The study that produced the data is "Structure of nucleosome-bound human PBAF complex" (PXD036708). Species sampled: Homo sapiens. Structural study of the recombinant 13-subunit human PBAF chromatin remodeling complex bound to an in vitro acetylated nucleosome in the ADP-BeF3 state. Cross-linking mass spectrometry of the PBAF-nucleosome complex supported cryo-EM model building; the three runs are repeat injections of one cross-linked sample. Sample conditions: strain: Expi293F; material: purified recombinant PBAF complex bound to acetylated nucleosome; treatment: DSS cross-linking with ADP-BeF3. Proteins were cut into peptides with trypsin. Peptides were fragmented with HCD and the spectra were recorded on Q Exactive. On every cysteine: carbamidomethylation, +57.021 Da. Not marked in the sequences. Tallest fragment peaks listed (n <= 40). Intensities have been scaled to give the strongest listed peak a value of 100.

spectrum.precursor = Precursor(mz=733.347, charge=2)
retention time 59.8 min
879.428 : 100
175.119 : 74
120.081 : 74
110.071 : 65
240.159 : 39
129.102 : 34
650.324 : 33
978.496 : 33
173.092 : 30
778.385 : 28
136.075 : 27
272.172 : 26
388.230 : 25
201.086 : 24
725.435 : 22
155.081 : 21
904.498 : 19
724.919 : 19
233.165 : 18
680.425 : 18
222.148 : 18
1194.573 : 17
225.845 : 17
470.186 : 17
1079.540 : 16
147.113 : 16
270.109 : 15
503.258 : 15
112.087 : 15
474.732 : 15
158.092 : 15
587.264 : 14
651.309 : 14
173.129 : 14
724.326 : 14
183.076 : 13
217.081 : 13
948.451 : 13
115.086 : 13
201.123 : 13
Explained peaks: {"y1": 175.12, "y3": 388.23, "y4": 503.26, "y5": 650.32, "y6": 778.39, "y7": 879.43, "y8": 978.50, "y9": 1079.54, "y10": 1194.57, "b2": 201.09, "b6": 587.26, "y1-NH3": 158.09, "b2-H2O": 183.08, "b5-H2O": 470.19, "a2": 173.09, "internal-TV-CO": 173.13, "internal-TV": 201.12, "internal-DT": 217.08, "imm(R-NH3)": 112.09, "imm(F)": 120.08}
ID: EAADTVTQFDNVR (prob. 99%)
Molecular formula: C61H96N18O24
Matched intensity: 57%
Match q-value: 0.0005
Protein: SWI/SNF complex subunit SMARCC2 (SMARCC2, Q8TAQ2)
Organism: Homo sapiens
Observed mass: 1464.679 Da
Cleavage: one end was not made by the enzyme
Residues the ladder does not order: E1-A2, N11-V12